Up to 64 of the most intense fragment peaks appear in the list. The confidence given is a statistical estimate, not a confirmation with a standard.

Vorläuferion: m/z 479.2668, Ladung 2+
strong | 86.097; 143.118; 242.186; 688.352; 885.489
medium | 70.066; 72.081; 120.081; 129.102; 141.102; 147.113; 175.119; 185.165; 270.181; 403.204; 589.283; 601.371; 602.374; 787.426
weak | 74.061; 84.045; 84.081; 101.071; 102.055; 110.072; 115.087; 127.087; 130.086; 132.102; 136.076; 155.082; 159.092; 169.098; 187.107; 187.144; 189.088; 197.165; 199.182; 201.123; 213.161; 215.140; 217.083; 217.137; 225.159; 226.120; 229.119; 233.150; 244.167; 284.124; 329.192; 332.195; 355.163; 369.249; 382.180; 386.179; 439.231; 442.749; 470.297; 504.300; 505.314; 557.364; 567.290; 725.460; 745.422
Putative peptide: [Carbamidomethyl]-LVVWGGNR 0.85; anything else 0.15
Modifications: carbamidomethylation on the N-terminus | Chemical formula: C43H68N14O11 | Explained intensity: 55% | Backbone bonds with an ion: 5 of 7 | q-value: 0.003 | Observed mass: 956.519 Da | Order not shown by the fragments: G5-N7
Interpreted peaks:
ion	m/z
a2	242.186
y6	688.352
a1	143.118
Imm-L/I	86.097
y5	589.283
b2	270.181
y7	787.426
y4	403.204
Imm-V	72.081
y1	175.119
b3	369.249
Imm-W	159.092
y4-NH3	386.179

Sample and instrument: The sample was obtained from Arabidopsis thaliana. Sample details: strain: Col-0; material: root; treatment: biotin 150 µM, 1 h; extract: streptavidin pull-down of biotinylated proteins. Proteins were cut into peptides with trypsin. The instrument in this experiment was Q Exactive HF. Fragments with a clear isotope pattern were recalculated as singly charged ions.